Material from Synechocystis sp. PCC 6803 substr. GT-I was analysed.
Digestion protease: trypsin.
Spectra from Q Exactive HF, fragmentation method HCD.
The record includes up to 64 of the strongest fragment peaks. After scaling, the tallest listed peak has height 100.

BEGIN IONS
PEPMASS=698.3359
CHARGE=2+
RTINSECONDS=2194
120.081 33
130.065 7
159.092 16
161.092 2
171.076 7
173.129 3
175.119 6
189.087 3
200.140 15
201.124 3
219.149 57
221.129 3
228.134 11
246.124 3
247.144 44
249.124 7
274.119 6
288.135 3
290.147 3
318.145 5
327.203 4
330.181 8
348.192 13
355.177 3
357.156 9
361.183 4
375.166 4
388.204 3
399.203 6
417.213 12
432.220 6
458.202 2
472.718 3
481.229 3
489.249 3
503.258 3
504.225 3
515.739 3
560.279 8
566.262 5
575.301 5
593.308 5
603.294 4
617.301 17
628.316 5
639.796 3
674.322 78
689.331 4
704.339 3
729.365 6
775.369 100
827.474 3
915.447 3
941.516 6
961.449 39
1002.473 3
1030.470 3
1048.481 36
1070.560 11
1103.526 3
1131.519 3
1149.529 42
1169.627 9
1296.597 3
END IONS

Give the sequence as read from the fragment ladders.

The precursor appears at m/z 698.3359 with charge 2+; its neutral mass is 1394.657 Da.

From a start of water plus a proton (19.018), the y ions read from the C-terminal end:
y1 175.119: +156.101 = R
y2 290.147: +115.028 = a gap consistent with D
y3 361.183: +71.036 = A
y4 432.220: +71.037 = A
y5 503.258: +71.038 = A
y6 560.279: +57.021 = G
y7 617.301: +57.022 = G
y8 674.322: +57.021 = G
y9 775.369: +101.047 = T
y10 961.449: +186.080 = W
y11 1048.481: +87.032 = S
y12 1149.529: +101.048 = T
y13 1296.597: +147.068 = F
From: last y ion; to: whole peptide (MH+); difference: 99.07 = V

b series (read from the N-terminus; start 1.007, a proton):
b2 247.144: +246.137 = a gap (could be F + V, in either order)
b3 348.192: +101.048 = T

From these steps alone: VFTSWTGGGAAA[gap 115.028]R.

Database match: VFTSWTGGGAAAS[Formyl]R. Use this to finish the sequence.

The gap of 115.028 is S[Formyl], calculated 115.027.
Whole peptide: calculated 1394.658 Da, measured 1394.657.

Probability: 0.90
Matched peaks: 175.119 = y1, 290.147 = y2, 361.183 = y3, 432.220 = y4, 503.258 = y5, 560.279 = y6, 617.301 = y7, 674.322 = y8, 775.369 = y9, 961.449 = y10, 481.229 = y10^2, 1048.481 = y11, 1149.529 = y12, 1296.597 = y13, 247.144 = b2, 348.192 = b3, 472.718 = y10-NH3^2, 1030.470 = y11-H2O, 515.739 = y11-H2O^2, 1131.519 = y12-H2O, 566.262 = y12-H2O^2, 639.796 = y13-H2O^2, 330.181 = b3-H2O, 417.213 = b4-H2O, 603.294 = b5-H2O, 704.339 = b6-H2O, 219.149 = a2, 689.331 = precursor-H2O^2, 161.092 = int. TS-CO, 171.076 = int. TS-H2O, 189.087 = int. TS, 221.129 = int. FT-CO, 246.124 = int. SW-CO, 249.124 = int. FT, 274.119 = int. SW, 288.135 = int. WT, 357.156 = int. TSW-H2O, 375.166 = int. TSW, 120.081 = F immonium, 159.092 = W immonium